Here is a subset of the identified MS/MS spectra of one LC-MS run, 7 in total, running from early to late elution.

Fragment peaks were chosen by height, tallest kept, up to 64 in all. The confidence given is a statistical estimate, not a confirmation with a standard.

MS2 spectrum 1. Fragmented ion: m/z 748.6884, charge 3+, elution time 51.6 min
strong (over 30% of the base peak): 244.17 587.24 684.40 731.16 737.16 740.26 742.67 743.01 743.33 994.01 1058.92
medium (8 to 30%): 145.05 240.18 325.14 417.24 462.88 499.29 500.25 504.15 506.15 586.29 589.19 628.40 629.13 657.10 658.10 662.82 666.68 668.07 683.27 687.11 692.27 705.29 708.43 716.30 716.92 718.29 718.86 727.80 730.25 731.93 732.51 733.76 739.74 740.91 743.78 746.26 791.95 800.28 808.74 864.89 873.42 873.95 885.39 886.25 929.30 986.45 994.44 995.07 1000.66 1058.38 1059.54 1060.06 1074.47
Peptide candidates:
  KEEEETPKAESTEQEPSAPK - 99%
Precursor error: -0.3 ppm | Share of listed intensity explained: 24% | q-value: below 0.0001 | Protein: Cleavage and polyadenylation specificity factor subunit 1 (Cpsf1, Q9EPU4) | Order not shown by the fragments: E4-T6, P7-E10, E13-Q14, P16-A18, P19-K20
Identified fragments:
b2-H2O 240.18
y2 244.17
y5 499.29
b10 2+ 586.29
y6 628.40
prec-H2O 3+ 742.67
b6 746.26
b14 2+ 808.74
b15 2+ 873.42
y8 885.39
y17 2+ 929.30
y9 986.45
y18 2+ 994.01
y19 2+ 1058.92

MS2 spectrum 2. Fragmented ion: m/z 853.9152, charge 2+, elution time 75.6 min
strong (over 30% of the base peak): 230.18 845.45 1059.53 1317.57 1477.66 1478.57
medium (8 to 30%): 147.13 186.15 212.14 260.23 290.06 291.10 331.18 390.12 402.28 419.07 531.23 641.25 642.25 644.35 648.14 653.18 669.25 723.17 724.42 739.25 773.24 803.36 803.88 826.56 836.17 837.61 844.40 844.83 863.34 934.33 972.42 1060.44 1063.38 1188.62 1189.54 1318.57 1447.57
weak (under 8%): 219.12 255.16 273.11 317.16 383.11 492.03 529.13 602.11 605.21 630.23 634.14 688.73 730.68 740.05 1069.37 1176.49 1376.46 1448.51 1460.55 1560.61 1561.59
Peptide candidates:
  TKC(cam)EESQAELEAALK - 99%
Precursor error: -2.0 ppm | Share of listed intensity explained: 70% | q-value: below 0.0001 | Protein: Myosin-3 (Myh3, P13541) | Order not shown by the fragments: none
Identified fragments:
y1 147.13
b2-H2O 212.14
b2 230.18
y2 260.23
y3 331.18
b3 390.12
y4 402.28
y5 531.23
b5-H2O 630.23
y6 644.35
b5 648.14
b12 2+ 688.73
b13 2+ 724.42
y13 2+ 739.25
y14 2+ 803.36
y8 844.40
prec-H2O 2+ 844.83
b7 863.34
b8 934.33
y9 972.42
y10 1059.53
y10 iso1 1060.44
b9 1063.38
b10 1176.49
y11 1188.62
y11 iso1 1189.54
y12 1317.57
y12 iso1 1318.57
b12 1376.46
b13 1447.57
b13 iso1 1448.51
y13-NH3 1460.55
y13 1477.66
y13 iso1 1478.57
b14 1560.61
b14 iso1 1561.59

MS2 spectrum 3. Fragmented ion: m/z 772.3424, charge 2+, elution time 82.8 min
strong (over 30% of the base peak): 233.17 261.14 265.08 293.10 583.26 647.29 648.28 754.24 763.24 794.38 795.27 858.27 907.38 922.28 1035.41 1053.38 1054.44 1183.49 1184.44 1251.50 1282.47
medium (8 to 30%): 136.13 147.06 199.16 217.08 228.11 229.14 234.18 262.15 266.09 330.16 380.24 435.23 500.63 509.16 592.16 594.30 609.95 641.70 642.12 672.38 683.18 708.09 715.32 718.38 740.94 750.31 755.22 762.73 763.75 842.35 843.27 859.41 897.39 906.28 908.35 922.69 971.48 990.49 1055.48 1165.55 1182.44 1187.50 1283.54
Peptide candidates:
  YESELQM(ox)PDIM(ox)R - 99%
Precursor error: +0.5 ppm | Share of listed intensity explained: 35% | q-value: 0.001 | Protein: N-alpha-acetyltransferase 30 (Naa30, Q8CES0) | Order not shown by the fragments: Y1-E2, P8-D9, I10-R12
Identified fragments:
a2 265.08
b2 293.10
b3 380.24
y3 435.23
b4 509.16
y9 2+ 583.26
a5 594.30
y5 647.29
y5 iso1 648.28
b6 750.31
prec-H2O 2+ 763.24
y6 794.38
y6 iso1 795.27
b7 897.39
y7 922.28
y8 1035.41
y10 1251.50

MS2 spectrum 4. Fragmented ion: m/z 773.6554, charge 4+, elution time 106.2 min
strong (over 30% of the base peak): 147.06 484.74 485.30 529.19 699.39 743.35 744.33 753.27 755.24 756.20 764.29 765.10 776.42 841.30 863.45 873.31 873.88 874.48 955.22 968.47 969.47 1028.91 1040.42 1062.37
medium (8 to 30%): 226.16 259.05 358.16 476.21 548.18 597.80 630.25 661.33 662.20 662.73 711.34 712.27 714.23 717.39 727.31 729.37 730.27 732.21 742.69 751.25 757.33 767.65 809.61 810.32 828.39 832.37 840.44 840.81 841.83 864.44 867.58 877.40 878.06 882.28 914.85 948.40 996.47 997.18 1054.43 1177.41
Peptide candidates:
  KKTQAEIEQEM(ox)ATLQYTNPQLLEQLK - 90%
Precursor error: +0.6 ppm | Share of listed intensity explained: 28% | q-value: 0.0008 | Protein: pre-mRNA 3' end processing protein WDR33 (Wdr33, Q8K4P0) | Order not shown by the fragments: K1-T3, Q4-T13, T17-N18, P19-Q20, E23-L25
Identified fragments:
y1 147.06
y4 2+ 259.05
b3 358.16
y8 2+ 484.74
y5 630.25
y6 743.35
b13 2+ 753.27
b14 2+ 809.61
b15 2+ 873.31
b16 2+ 955.22
y8 968.47
y8 iso1 969.47
b17-H2O 2+ 996.47
b18 2+ 1062.37

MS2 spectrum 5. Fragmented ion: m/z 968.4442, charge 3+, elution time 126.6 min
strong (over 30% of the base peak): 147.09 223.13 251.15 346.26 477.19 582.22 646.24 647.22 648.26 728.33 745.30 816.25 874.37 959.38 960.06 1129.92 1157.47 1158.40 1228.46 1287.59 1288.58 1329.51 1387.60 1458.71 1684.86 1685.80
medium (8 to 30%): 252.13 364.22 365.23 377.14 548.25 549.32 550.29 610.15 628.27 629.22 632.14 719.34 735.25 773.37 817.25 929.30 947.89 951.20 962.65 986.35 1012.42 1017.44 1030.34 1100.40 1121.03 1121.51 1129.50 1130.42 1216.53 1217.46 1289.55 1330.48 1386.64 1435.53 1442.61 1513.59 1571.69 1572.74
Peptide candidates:
  M(ox)GPSSAVPGDSM(ox)QLAITAGNEEGFFTTR - 90%
Precursor error: -0.2 ppm | Share of listed intensity explained: 31% | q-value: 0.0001 | Protein: Isoform C of Fibulin-1 (Fbln1, Q08879-2) | Order not shown by the fragments: M1-V7, P8-L14, G23-F25, T26-R28
Identified fragments:
y3 377.14
b7-H2O 628.27
b7 646.24
y6 728.33
b18 2+ 874.37
b20 2+ 959.38
prec-H2O 3+ 962.65
y8 986.35
y9 1100.40
y21 2+ 1129.92
y10 1157.47
y10 iso1 1158.40
y11 1228.46
y12 1329.51
y12 iso1 1330.48
y13 1442.61
y14 1513.59

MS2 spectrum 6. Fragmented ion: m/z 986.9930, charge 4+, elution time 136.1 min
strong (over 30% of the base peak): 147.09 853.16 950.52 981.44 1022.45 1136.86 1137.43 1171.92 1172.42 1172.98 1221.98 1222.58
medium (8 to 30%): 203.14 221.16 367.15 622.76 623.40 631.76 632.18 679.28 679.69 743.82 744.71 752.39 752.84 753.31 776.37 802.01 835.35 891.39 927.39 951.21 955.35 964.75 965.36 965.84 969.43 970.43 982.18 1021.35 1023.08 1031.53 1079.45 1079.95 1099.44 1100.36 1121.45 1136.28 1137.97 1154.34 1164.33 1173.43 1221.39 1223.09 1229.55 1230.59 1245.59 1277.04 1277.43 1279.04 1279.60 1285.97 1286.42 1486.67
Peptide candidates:
  VTSAIHLIDPNTLQVADIDGNTFWSHPFNSLC(cam)HPK - 90%
Precursor error: +2.9 ppm | Share of listed intensity explained: 32% | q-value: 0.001 | Protein: 60S ribosomal export protein NMD3 (Nmd3, Q99L48) | Order not shown by the fragments: V1-I8, P10-T12, D19-H26, P27-P34
Identified fragments:
y1 147.09
b12 2+ 631.76
b15 2+ 802.01
b8 835.35
b9 950.52
y17 2+ 1022.45
y18 2+ 1079.45
y9 1099.44
y9 iso1 1100.36
y19 2+ 1136.86
y20 2+ 1172.42
y21 2+ 1221.98
b12-NH3 1245.59
y22 2+ 1285.97
b14-NH3 1486.67

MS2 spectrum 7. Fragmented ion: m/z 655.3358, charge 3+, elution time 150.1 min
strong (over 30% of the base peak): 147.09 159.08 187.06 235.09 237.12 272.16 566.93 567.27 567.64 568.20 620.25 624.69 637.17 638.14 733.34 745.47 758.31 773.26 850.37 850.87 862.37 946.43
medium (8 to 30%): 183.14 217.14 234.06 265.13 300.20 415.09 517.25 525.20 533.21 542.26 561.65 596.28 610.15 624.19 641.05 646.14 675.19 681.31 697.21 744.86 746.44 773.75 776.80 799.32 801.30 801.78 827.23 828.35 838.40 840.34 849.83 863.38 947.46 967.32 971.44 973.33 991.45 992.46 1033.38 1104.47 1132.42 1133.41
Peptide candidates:
  TYPTSFYLEEISSVISK - 99%
Precursor error: +1.5 ppm | Share of listed intensity explained: 29% | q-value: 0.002 | Protein: Transcription elongation factor, mitochondrial (Tefm, Q5SSK3) | Order not shown by the fragments: T1-Y2, T4-F6, S13-I15
Identified fragments:
y1 147.09
y2 234.06
a2 237.12
b2 265.13
y5 533.21
y6 620.25
b6 697.21
y7 733.34
y14 2+ 801.78
y15 2+ 850.37
y8 862.37
y8 iso1 863.38
b8 973.33
y9 991.45
y9 iso1 992.46
y10 1104.47

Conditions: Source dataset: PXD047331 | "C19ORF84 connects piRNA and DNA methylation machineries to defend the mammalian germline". Species sampled: Mus musculus. The peptides come from proteins digested with trypsin. The measurements used Orbitrap Fusion Lumos as the mass spectrometer and HCD for fragmentation. Fragments were measured at unit resolution, so match them within 0.5 m/z.